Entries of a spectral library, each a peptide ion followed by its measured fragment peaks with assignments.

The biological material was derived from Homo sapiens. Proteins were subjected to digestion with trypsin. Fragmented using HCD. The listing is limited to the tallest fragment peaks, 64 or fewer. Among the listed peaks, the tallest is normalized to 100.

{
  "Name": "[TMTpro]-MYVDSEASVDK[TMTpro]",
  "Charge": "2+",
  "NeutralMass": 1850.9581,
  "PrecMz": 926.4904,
  "MZ": [110.071,112.087,136.075,175.119,179.172,227.753,230.172,232.179,233.182,241.083,259.092,304.232,305.216,388.289,404.284,408.260,436.256,450.316,451.321,539.328,566.347,571.324,579.326,599.318,664.378,665.413,698.386,752.448,770.405,813.414,818.393,823.485,827.432,879.437,882.925,900.444,901.446,917.998,947.444,1001.495,1011.486,1012.477,1012.752,1029.488,1039.563,1100.534,1154.584,1159.551,1169.545,1187.553,1268.621,1401.651,1416.722,1449.702,1547.780,1622.806,1674.851,1679.849,1689.834,1690.851,1691.838,1694.872,1695.845,1696.846],
  "intensity": [17,5,11,19,7,12,44,16,20,8,5,5,57,14,6,29,76,6,100,19,35,14,8,52,7,9,29,22,7,54,9,17,18,5,5,7,8,7,6,8,7,6,6,28,24,23,17,6,8,23,14,22,13,7,6,6,8,7,10,27,36,11,30,40],
  "label": ["","","immonium Y","","","","","","","","","","tag ion","","","a1","b1","","y1","","y2","a2","","b2","","y3","b3","y4","","b4","","y5","","","","b5","","","","a6","b6-H2O","","","b6","y7","b7","y8","","b8-H2O","b8","b9-H2O","b10","y10","","","","","","","","","","",""]
}
Probability correct: 99%

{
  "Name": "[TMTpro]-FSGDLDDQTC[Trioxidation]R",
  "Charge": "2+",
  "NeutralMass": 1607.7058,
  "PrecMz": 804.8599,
  "MZ": [112.087,116.071,157.108,158.092,175.111,175.118,185.103,230.171,233.181,244.140,305.215,326.112,327.177,345.188,352.092,409.150,419.258,424.289,427.160,451.320,452.284,456.218,473.247,520.181,537.207,538.191,539.315,588.271,596.337,635.207,652.234,670.244,711.363,718.369,750.234,763.873,785.271,796.452,824.447,898.355,939.474,1036.496,1054.501,1071.526,1154.563,1182.559,1239.592,1265.594,1283.607,1309.633,1326.648],
  "intensity": [3,4,1,4,3,100,1,3,1,3,4,27,1,3,1,2,1,4,12,1,10,2,1,3,4,8,4,1,2,2,1,3,20,1,1,2,2,2,4,2,8,1,13,2,1,5,1,2,4,1,2],
  "label": ["immonium R-NH3","","y1-H2O","y1-NH3","","y1","","","","","tag ion","y2","","","","y3-H2O","","a1","y3","","b1","","","","y4-H2O","y4-NH3","b2","","b3","","y5-H2O","y5","b4","","","","y6","a5","b5","y7","b6","b7-H2O","b7","","a8","b8","","b9-H2O","b9","",""]
}
Probability correct: 90%